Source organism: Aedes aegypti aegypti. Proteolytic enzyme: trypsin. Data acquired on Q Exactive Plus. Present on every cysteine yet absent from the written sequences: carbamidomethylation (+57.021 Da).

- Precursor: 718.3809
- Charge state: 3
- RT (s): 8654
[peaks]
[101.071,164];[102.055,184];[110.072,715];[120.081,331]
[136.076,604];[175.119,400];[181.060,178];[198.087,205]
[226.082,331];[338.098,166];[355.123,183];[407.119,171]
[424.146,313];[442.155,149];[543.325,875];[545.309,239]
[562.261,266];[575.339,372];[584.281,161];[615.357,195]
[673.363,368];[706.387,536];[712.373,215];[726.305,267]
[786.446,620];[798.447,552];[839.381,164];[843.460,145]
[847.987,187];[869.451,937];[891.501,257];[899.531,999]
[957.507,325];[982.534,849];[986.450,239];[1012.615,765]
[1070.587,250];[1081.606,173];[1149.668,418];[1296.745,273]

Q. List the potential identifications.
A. QNESVADIFHLLLQQIER (confidence 99%)

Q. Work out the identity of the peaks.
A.
| m/z | ion |
|---|---|
| 899.531 | y7 |
| 1012.615 | y8 |
| 110.072 | imm. H |
| 786.446 | y6 |
| 798.447 | y13(2+) |
| 1149.668 | y9 |
| 175.119 | y1 |
| 575.339 | y9(2+) |
| 673.363 | y5 |
| 120.081 | imm. F |
| 226.082 | b2-NH3 |
| 1296.745 | y10 |
| 726.305 | b7-H2O |
| 562.261 | b10-H2O(2+) |
| 891.501 | y15(2+) |
| 545.309 | y4 |
| 986.450 | b9-H2O |
| 712.373 | prec-H2O(3+) |
| 847.987 | y14(2+) |
| 102.055 | imm. E |
| 355.123 | b3-NH3 |
| 101.071 | a1 |
| 839.381 | b8-H2O |
| 442.155 | b4-NH3 |
Another precursor seems to contribute: LAIM[Oxidation]VALDNLVIYYPSLAR (3+), giving y5 543.325, b6 615.357, y6 706.387, b8 843.460, y7 869.451, b9 957.507, y8 982.534, b10 1070.587, y9 1081.606